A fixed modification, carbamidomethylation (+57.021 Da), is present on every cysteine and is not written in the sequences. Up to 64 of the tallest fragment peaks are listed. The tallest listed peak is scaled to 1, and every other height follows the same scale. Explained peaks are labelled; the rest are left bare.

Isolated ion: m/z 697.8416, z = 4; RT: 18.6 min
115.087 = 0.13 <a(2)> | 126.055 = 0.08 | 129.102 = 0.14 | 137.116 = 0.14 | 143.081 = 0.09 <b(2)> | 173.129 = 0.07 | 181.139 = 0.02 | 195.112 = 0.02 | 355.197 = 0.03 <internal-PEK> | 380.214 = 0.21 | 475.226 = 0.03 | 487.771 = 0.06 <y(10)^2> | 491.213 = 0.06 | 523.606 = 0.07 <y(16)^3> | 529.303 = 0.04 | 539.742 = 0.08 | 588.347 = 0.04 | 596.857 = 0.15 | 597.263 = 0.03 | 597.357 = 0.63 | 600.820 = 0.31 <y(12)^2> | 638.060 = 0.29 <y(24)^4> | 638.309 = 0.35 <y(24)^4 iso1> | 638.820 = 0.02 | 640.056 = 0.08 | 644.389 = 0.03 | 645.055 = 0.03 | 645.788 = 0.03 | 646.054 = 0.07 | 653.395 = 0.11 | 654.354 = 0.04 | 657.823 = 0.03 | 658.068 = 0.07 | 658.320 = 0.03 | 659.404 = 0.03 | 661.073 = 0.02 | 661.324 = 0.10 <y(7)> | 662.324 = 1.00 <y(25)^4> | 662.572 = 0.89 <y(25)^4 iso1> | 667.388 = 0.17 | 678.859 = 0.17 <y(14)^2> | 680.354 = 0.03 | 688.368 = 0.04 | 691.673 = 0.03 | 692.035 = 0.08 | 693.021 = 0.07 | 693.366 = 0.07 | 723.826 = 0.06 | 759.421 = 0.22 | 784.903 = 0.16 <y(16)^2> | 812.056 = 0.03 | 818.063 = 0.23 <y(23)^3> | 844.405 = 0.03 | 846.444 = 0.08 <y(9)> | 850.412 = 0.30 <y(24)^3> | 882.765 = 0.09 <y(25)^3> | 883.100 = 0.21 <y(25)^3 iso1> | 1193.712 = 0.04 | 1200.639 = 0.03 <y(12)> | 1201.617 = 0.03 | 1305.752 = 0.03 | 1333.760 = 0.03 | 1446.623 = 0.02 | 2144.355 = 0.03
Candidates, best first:
- AAPPPQRDEEEPDGVPEKGKSSGPSAR, probability 90%
Molecular formula: C116H186N36O44
Monoisotopic mass: 2787.3424 Da
Backbone bonds with an ion: 9 of 26
Species: Homo sapiens
Observed mass: 2787.337 Da

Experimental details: In terms of species, the sample is from Homo sapiens. Sample conditions: material: cell lysate; method: SILAC, Q Exactive; silac pair: MCF-10A vs MCF-7. Fragmentation: HCD.